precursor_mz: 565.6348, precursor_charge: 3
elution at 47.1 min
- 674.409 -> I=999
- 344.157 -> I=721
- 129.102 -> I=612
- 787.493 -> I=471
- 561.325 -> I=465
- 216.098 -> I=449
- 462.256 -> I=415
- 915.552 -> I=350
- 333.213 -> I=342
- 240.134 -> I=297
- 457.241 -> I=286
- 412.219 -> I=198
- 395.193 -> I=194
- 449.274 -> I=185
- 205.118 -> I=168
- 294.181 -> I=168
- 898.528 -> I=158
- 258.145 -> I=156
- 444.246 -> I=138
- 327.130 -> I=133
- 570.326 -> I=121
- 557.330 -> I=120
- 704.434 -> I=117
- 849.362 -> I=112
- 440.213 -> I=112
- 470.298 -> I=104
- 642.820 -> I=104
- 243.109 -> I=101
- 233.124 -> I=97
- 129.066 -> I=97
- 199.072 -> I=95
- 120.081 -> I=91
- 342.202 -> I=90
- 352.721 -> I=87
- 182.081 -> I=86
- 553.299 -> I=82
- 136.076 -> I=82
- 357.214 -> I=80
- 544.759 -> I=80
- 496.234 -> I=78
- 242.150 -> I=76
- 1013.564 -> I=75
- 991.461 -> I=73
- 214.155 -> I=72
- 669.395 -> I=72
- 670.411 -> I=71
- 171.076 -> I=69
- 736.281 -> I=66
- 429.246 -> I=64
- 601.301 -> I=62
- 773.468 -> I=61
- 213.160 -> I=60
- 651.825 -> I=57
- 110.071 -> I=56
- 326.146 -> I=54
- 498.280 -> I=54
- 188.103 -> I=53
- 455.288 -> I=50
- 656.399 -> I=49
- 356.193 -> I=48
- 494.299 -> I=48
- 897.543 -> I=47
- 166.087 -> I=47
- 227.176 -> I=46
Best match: NGHKPPGSSEPITVKF
Confidence in the match: 90%
Next best: none
Elemental formula: C76H119N21O23 | Calculated mass: 1693.8788 Da | Explained intensity: 10% | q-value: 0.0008 | Protein: ELAV-like protein 1 (ELAVL1, Q15717) | Residues: 168-183 | Measured neutral mass: 1693.883 Da | Order not fixed by the main ion series: N1-E10
Ion assignments:
110.071	imm H
120.081	imm F
166.087	y1
294.181	y2
352.721	y6(2+)
494.299	y4
496.234	b10(2+)
544.759	b11(2+)
601.301	b12(2+)
642.820	b13-H2O(2+)
651.825	b13(2+)
704.434	y6
991.461	b10

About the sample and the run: The biological material was derived from Homo sapiens. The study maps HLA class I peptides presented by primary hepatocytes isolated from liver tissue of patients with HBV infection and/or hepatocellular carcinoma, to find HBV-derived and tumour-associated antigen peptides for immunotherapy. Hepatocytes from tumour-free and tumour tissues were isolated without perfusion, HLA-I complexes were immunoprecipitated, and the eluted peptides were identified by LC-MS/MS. Conditions of this sample: extract: HLA-I bound peptides (immunoprecipitation). The workflow contained no protease digestion step. Acquired on Orbitrap Fusion Lumos with HCD.